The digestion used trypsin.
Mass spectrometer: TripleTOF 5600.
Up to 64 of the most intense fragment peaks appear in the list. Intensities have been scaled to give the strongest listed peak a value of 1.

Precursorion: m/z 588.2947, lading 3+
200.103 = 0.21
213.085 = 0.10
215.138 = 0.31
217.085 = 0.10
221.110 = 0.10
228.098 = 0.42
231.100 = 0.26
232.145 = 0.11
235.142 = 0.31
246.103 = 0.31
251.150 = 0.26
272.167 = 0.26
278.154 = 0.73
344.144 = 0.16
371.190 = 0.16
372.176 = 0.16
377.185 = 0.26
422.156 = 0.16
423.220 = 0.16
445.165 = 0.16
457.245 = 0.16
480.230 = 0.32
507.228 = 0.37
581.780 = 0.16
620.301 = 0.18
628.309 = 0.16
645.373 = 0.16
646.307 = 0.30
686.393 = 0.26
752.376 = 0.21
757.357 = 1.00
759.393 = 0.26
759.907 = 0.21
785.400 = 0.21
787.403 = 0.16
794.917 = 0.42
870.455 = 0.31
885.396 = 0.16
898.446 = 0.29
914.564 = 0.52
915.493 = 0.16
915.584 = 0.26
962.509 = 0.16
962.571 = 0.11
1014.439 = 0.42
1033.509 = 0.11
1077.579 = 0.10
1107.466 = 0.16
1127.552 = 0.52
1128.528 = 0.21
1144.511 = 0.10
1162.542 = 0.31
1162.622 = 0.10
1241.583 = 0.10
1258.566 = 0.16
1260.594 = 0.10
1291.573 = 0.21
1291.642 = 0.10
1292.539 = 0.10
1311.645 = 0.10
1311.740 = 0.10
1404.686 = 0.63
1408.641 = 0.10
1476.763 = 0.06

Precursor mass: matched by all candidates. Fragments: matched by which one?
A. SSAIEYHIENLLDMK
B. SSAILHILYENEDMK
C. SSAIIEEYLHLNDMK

Choice C, SSAIIEEYLHLNDMK.

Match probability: 0.99
Annotation: 757.357 = y6; 278.154 = y2; 1404.686 = y11; 228.098 = b3-H2O; 794.917 = y13(2+); 507.228 = y4; 1162.542 = y9; 870.455 = y7; 646.307 = y10(2+); 759.393 = y12(2+); 620.301 = y5; 372.176 = int. IEE; 422.156 = int. EEY; 581.780 = y9(2+); 1033.509 = y8